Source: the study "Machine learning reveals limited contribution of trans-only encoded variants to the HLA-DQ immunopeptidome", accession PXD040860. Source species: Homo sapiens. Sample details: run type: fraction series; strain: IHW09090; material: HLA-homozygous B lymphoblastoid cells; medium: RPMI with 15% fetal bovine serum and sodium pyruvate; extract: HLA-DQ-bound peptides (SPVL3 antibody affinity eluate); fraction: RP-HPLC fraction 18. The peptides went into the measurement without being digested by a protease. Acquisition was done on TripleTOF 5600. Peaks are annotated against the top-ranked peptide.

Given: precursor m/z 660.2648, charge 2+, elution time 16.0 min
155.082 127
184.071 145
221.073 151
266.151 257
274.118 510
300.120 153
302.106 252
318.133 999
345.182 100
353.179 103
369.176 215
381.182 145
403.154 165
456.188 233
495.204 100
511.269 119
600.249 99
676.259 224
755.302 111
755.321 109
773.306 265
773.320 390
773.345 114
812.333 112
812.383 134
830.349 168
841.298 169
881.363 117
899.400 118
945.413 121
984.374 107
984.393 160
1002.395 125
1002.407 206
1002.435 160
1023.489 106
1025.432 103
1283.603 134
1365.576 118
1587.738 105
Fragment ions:
y2 +SD 221.073
y3 +P 318.133
y7 676.259
y8 +P 773.320
y9 +G 830.349
b3 +DWT 403.154
b9 899.400
b10 +C 1002.395
y3-H2O 300.120
y8-H2O 755.302
y9-H2O 812.333
b9-H2O 881.363
b10-H2O 984.393
a2 274.118
GP internal 155.082
PPA internal 266.151
Candidates:
* DWTSGPPASCPSD | almost certain, 99%
Modified residues: none; Formula: C55H78N14O22S; Theoretical neutral mass: 1318.5136 Da; Precursor mass error: +1.1 ppm; Explained intensity: 53%; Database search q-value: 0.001; Observed mass: 1318.515 Da